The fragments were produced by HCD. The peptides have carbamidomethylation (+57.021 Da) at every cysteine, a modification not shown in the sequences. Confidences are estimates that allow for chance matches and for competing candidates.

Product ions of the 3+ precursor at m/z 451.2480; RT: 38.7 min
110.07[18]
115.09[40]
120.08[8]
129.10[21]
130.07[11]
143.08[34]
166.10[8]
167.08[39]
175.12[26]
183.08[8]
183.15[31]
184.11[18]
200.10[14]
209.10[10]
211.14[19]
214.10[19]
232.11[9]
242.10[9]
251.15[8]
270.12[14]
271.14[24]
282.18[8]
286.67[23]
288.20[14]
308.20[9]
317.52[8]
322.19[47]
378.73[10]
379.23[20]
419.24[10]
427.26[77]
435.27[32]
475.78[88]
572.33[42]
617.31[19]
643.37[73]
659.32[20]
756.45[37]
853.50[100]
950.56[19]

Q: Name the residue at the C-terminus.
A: Arginine [R].

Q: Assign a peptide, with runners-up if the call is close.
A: AAQMPPLAHIFR
Estimated confidence: confident
Could also be: none in contention

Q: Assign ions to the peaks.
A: 175.12: y1, 322.19: y2, 435.27: y3, 572.33: y4, 286.67: y4++, 643.37: y5, 756.45: y6, 378.73: y6++, 853.50: y7, 427.26: y7++, 950.56: y8, 475.78: y8++, 143.08: b2, 271.14: b3, 115.09: a2, 183.15: int(PL-CO), 200.10: int(AQ), 209.10: int(AH), 211.14: int(PL), 251.15: int(HI), 282.18: int(PLA), 308.20: int(PPL), 379.23: int(PPLA), 419.24: int(PLAH), 110.07: imm. H, 120.08: imm. F

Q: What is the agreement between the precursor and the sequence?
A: The deviation from the calculated m/z of 451.2483 is -0.7 ppm.

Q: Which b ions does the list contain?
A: b2 and b3.

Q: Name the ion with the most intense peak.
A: At m/z 853.50 the ion is y7, which denotes the last 7 residues (PLAHIFR), charge 1+.